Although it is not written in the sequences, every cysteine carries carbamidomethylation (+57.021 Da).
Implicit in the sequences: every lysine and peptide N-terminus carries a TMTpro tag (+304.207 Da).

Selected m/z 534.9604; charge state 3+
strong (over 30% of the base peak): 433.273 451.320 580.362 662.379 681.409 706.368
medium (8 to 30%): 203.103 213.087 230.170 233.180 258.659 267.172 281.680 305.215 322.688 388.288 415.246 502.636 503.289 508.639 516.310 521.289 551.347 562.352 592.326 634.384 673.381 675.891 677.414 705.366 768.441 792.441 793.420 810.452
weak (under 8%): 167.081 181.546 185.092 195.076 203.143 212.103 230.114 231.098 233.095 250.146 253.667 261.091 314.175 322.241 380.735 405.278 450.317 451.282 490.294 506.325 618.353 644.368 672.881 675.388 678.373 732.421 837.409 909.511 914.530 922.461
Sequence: QTQMETEK
Confidence in the match: 0.99
Elemental formula: C55[13C]14H117N13[15N]4O23S; Calculated monoisotopic mass: 1601.8580 Da; Precursor error: +0.9 ppm; Explained intensity: 54%; Bonds covered: 6 of 7; Order taken from the database: T2-Q3
Ions assigned:
- 203.103: internal ET-CO
- 212.103: internal TQ-H2O
- 213.087: internal ET-H2O
- 230.114: internal TQ
- 231.098: internal ET
- 233.095: internal ME-CO
- 261.091: internal ME
- 281.680: y2-H2O^2+
- 305.215: intact tag
- 405.278: a1
- 433.273: b1
- 451.320: y1
- 506.325: a2
- 516.310: b2-H2O
- 562.352: y2-H2O
- 580.362: y2
- 634.384: a3
- 644.368: b3-H2O
- 662.379: b3
- 681.409: y3
- 792.441: y4-H2O
- 793.420: b4
- 810.452: y4
- 922.461: b5

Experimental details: Taxonomy: Mus musculus. The sample: material: cerebellum; tmt mix: wild type and Fmr1 knockout. Proteolytic enzyme: trypsin. The fragmentation method was HCD, and the measurements were made on Orbitrap Eclipse.